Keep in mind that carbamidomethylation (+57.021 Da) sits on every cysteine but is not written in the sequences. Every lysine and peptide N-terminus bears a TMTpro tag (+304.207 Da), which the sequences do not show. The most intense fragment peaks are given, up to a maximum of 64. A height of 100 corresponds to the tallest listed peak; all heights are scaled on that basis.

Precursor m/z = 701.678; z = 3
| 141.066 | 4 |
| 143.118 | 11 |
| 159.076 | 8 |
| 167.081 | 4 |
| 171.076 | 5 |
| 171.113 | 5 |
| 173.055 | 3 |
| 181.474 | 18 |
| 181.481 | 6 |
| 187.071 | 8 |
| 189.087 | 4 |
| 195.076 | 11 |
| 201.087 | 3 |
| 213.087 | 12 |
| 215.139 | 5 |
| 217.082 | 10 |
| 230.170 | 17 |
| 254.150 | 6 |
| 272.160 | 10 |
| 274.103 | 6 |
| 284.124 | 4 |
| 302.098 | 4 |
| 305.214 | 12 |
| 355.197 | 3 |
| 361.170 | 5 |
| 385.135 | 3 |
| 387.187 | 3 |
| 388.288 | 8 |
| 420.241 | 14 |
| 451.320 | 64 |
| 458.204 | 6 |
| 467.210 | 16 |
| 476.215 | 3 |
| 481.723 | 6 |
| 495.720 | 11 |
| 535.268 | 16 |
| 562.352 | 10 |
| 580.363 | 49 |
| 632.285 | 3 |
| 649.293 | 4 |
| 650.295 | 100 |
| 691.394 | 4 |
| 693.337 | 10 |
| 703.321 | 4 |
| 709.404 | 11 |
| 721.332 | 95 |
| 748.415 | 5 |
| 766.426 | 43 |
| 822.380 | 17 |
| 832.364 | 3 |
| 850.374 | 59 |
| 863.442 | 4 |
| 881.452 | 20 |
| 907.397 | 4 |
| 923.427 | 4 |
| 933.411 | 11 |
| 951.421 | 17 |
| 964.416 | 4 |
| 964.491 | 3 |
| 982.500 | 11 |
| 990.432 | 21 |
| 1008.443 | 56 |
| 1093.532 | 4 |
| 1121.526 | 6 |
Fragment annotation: b3 at 650.295 | b4 at 721.332 | y1 at 451.320 | b5 at 850.374 | b7 at 1008.443 | y2 at 580.363 | y4 at 766.426 | b7-H2O at 990.432 | y5 at 881.452 | a5 at 822.380 | b6 at 951.421 | b2 at 535.268 | b1 at 420.241 | tag ion at 305.214 | b6-H2O at 933.411 | y3 at 709.404 | y6 at 982.500 | internal GL-CO at 143.118 | internal TD at 217.082 | internal TGL at 272.160 | y2-H2O at 562.352 | a4 at 693.337 | internal DA at 187.071 | internal TG at 159.076 | internal TDG at 274.103 | internal TGL-H2O at 254.150 | b8 at 1121.526 | internal LT at 215.139 | internal GL at 171.113 | y4-H2O at 748.415 | internal TD-CO at 189.087 | a8 at 1093.532 | y5-H2O at 863.442 | internal TG-H2O at 141.066 | internal DDA at 302.098 | y3-H2O at 691.394 | a6 at 923.427 | b4-H2O at 703.321 | internal DG at 173.055 | internal AE at 201.087 | b5-H2O at 832.364 | b3-H2O at 632.285 | internal GLTD at 387.187 | y6-H2O at 964.491
Ranking:
1. DDDAETGLTDGEEK, probability 99%
Molecular formula: C74[13C]14H141N17[15N]4O37
Monoisotopic mass: 2102.0148 Da
Matched intensity: 84%
Backbone bonds with an ion: 13 of 13
Neutral mass: 2102.012 Da
Residues whose order the peaks leave open: none

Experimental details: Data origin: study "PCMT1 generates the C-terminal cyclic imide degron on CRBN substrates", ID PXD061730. Species listed for the study: Homo sapiens and Mus musculus. Conditions of this sample: run type: fraction series; material: hippocampus; tmt channels: wild type and Crbn knockout mice (4 each); fraction: 10. The protease here was trypsin. MS2 spectra: HCD, acquired on Orbitrap Eclipse.